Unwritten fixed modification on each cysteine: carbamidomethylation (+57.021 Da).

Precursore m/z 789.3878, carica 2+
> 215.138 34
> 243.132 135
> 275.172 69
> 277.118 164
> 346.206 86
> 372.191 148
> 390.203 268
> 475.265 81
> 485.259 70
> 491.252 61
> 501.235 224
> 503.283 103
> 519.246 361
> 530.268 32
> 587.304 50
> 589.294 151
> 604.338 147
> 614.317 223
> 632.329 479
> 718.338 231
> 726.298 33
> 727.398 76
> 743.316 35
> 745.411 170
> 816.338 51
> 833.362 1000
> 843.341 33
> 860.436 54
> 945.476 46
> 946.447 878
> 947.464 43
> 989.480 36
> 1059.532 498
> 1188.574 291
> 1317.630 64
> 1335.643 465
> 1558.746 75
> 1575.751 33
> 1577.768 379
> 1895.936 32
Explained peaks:
y8	833.362
y9	946.447
y10	1059.532
b5	632.329
y12	1335.643
precursor	1577.768
b4	519.246
y11	1188.574
b3	390.203
y7	718.338
b4-18	501.235
b5-18	614.317
b6	745.411
internal-FE	277.118
y6	589.294
b3-18	372.191
a5	604.338
b2	243.132
internal-LFEL	503.283
y4	346.206
b6-18	727.398
y3	275.172
y12-18	1317.630
a4	491.252
b7	860.436
y8-17	816.338
b8	989.480
a2	215.138
y10^2	530.268
Peptide: ELFELIDENEAAGK
Probability: 99%
Chemical formula: C69H108N16O26
Backbone bonds with an ion: 9 of 13
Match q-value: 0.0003
Protein match: Ferritin (SAMN05444388_109126, A0A1M5S586)
Protein positions: 148-161
Protein's organism: Flavobacterium johnsoniae
Precursor neutral mass: 1576.761 Da
Residues the ladder does not order: E1-L2, N9-E10, A12-K14

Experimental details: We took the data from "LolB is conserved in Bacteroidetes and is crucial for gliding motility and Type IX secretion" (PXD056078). Organism(s): Flavobacterium johnsoniae. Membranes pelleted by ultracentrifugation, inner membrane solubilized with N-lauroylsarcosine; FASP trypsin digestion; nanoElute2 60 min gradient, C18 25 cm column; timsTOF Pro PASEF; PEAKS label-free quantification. Protease used: trypsin. Data acquired on timsTOF Pro.